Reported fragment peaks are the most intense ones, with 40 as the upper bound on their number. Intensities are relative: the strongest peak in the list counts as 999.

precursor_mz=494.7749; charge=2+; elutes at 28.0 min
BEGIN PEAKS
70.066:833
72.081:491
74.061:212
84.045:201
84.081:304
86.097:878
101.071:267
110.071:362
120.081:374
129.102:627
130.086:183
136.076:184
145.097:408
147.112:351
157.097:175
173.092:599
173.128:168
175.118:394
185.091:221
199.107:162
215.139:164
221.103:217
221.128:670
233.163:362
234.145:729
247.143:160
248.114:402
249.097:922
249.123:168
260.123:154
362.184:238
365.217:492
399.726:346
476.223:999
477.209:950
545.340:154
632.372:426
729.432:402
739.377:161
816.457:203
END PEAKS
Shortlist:
* TASPSGSLLR (confident)
Mods: none; Molecular formula: C41H73N13O15; Theoretical neutral mass: 987.5349 Da; Error: +0.3 ppm; Share of listed intensity explained: 35%; Cleavages seen: 5 of 9; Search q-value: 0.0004; Protein's organism: Bos taurus; Neutral mass: 987.535 Da; Order not fixed by the main ion series: T1-A2, G6-L9
Ions assigned:
imm. P: 70.066
a1: 74.061
imm. L/I: 86.097
a2: 145.097
b2: 173.092
y1: 175.118
b3: 260.123
y7^2: 365.217
y8-H2O^2: 399.726
y5: 545.340
y6: 632.372
y7: 729.432
y8: 816.457

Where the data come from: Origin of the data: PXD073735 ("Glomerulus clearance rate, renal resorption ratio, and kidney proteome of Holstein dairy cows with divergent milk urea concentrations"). Origin (species): Bos taurus. Conditions of this sample: strain: German Holstein; material: kidney cortex and medulla; medium: total mixed ration, 15% crude protein. The protease here was trypsin. Instrument | Q Exactive HF.